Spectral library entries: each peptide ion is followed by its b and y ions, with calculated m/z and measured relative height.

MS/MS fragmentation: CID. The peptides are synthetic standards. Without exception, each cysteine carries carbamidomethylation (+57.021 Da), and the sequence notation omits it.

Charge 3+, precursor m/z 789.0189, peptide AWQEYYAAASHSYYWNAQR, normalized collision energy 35
258.124 | 17.4 [b(2)]
303.178 | 1.5 [y(2)]
374.215 | 3.0 [y(3)]
386.182 | 7.9 [b(3)]
419.204 | 6.6 [y(6)^2]
488.258 | 13.9 [y(4)]
515.225 | 8.2 [b(4)]
544.251 | 1.4 [y(8)^2]
612.781 | 12.7 [y(9)^2]
639.781 | 3.0 [b(11)^2]
656.297 | 11.9 [y(10)^2]
674.337 | 29.2 [y(5)]
678.288 | 9.7 [b(5)]
683.297 | 4.2 [b(12)^2]
691.815 | 27.3 [y(11)^2]
727.334 | 24.9 [y(12)^2]
762.853 | 26.5 [y(13)^2]
837.400 | 33.3 [y(6)]
841.352 | 4.5 [b(6)]
844.384 | 50.1 [y(14)^2]
846.360 | 23.6 [b(14)^2]
912.389 | 6.3 [b(7)]
925.916 | 59.1 [y(15)^2]
939.400 | 8.5 [b(15)^2]
983.426 | 9.5 [b(8)]
990.437 | 100.0 [y(16)^2]
996.421 | 3.4 [b(16)^2]
1000.464 | 2.6 [y(7)]
1031.940 | 1.7 [b(17)^2]
1087.496 | 3.4 [y(8)]
1095.969 | 1.5 [b(18)^2]
1141.495 | 3.5 [b(10)]
1224.554 | 0.4 [y(9)]
1278.554 | 1.4 [b(11)]
1311.587 | 0.4 [y(10)]
1365.586 | 2.9 [b(12)]
1382.624 | 0.3 [y(11)]
1528.649 | 3.4 [b(13)]
1691.713 | 1.7 [b(14)]

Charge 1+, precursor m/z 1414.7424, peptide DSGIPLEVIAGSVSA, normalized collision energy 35
420.209 | 0.2 [y(5)]
470.225 | 0.6 [b(5)]
491.246 | 0.9 [y(6)]
583.309 | 2.1 [b(6)]
604.330 | 5.5 [y(7)]
703.398 | 3.2 [y(8)]
712.351 | 3.5 [b(7)]
811.420 | 24.1 [b(8)]
832.441 | 2.1 [y(9)]
924.504 | 39.5 [b(9)]
945.525 | 0.5 [y(10)]
995.541 | 55.8 [b(10)]
1042.578 | 44.8 [y(11)]
1052.562 | 76.2 [b(11)]
1139.594 | 62.3 [b(12)]
1155.662 | 2.0 [y(12)]
1212.683 | 7.2 [y(13)]
1238.663 | 100.0 [b(13)]
1299.715 | 1.1 [y(14)]
1325.695 | 83.8 [b(14)]

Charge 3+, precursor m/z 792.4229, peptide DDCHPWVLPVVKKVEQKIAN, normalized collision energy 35
223.142 | 0.1 [y(4)^2]
231.061 | 0.3 [b(2)]
287.171 | 0.2 [y(5)^2]
313.105 | 1.5 [b(5)^2]
317.182 | 1.2 [y(3)]
391.092 | 3.9 [b(3)]
401.227 | 0.4 [y(7)^2]
406.145 | 0.4 [b(6)^2]
445.277 | 3.0 [y(4)]
465.274 | 5.2 [y(8)^2]
512.221 | 2.4 [b(8)^2]
528.151 | 21.2 [b(4)]
529.322 | 7.3 [y(9)^2]
560.748 | 3.2 [b(9)^2]
573.336 | 6.9 [y(5)]
578.856 | 2.0 [y(10)^2]
610.282 | 5.9 [b(10)^2]
625.203 | 2.4 [b(5)]
628.390 | 3.1 [y(11)^2]
659.816 | 4.2 [b(11)^2]
676.917 | 4.2 [y(12)^2]
702.378 | 6.9 [y(6)]
723.864 | 2.6 [b(12)^2]
733.459 | 9.8 [y(13)^2]
801.446 | 6.4 [y(7)]
811.283 | 3.8 [b(6)]
837.445 | 9.0 [b(14)^2]
876.033 | 6.6 [y(15)^2]
901.967 | 17.3 [b(15)^2]
910.351 | 14.2 [b(7)]
924.559 | 100.0 [y(16)^2]
929.541 | 14.0 [y(8)]
965.996 | 9.7 [b(16)^2]
993.088 | 3.6 [y(17)^2]
1023.435 | 21.6 [b(8)]
1030.043 | 12.0 [b(17)^2]
1057.636 | 4.8 [y(9)]
1073.104 | 1.6 [y(18)^2]
1086.585 | 11.5 [b(18)^2]
1120.488 | 0.7 [b(9)]
1122.104 | 4.1 [b(19)^2]
1130.617 | 0.6 [y(19)^2]
1156.705 | 1.8 [y(10)]
1219.556 | 7.6 [b(10)]
1255.773 | 1.0 [y(11)]
1318.625 | 9.0 [b(11)]
1352.826 | 4.0 [y(12)]
1446.720 | 2.4 [b(12)]
1465.910 | 0.6 [y(13)]
1564.979 | 0.1 [y(14)]
1574.815 | 0.1 [b(13)]
1673.883 | 0.1 [b(14)]
1751.058 | 0.1 [y(15)]